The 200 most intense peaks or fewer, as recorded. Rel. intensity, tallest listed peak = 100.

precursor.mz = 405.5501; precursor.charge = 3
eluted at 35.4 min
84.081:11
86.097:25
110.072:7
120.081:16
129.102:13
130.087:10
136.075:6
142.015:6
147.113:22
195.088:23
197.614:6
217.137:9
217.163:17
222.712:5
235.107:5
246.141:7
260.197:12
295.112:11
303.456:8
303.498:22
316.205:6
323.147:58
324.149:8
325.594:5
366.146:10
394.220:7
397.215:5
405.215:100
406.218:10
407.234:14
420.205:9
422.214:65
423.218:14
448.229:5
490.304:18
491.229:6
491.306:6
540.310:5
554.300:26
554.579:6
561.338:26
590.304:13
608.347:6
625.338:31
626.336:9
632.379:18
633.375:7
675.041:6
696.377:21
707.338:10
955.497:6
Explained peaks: 147.113: y1 +K, 260.197: y2 +I, 407.234: y3 +M[Oxidation], 554.300: y4 +F, 625.338: y5 +A, 696.377: y6 +A, 397.215: y7 2+ +P, 195.088: b2 +GH, 323.147: b3 +Q, 422.214: b4 +V, 590.304: b6 +PA, 129.102: y1-H2O, 130.087: y1-NH3, 490.304: y4-CH4SO, 561.338: y5-CH4SO, 632.379: y6-CH4SO, 394.220: a4, 295.112: FM[Oxidation] internal, 366.146: AFM[Oxidation] internal, 84.081: imm. K-NH3, 86.097: imm. L/I, 110.072: imm. H, 120.081: imm. F, 324.149: b3 13C, 423.218: b4 13C, 491.306: y4-CH4SO 13C, 626.336: y5 13C
ID: GHQVPAAFM[Oxidation]IK
Probability correct: 99%
Mods: oxidation on M9
Molecular formula: C55H87N15O14S
Calculated mass: 1213.6278 Da
Error: +0.6 ppm
Bonds covered: 9 of 10
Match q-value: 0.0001
Protein match: Dipeptidase B, isoform A (Dip-B, Q9VFQ9)
Species: Drosophila melanogaster
Neutral mass: 1213.628 Da
Stretches of unproven order: G1-H2

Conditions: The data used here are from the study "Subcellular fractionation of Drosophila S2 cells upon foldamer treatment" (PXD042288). Source organism: Drosophila melanogaster. Sample details: material: cultured cells; medium: Schneider's Drosophila medium; time: 48 h. The peptides result from digestion with trypsin. Note that the data were acquired on Q Exactive HF with HCD fragmentation.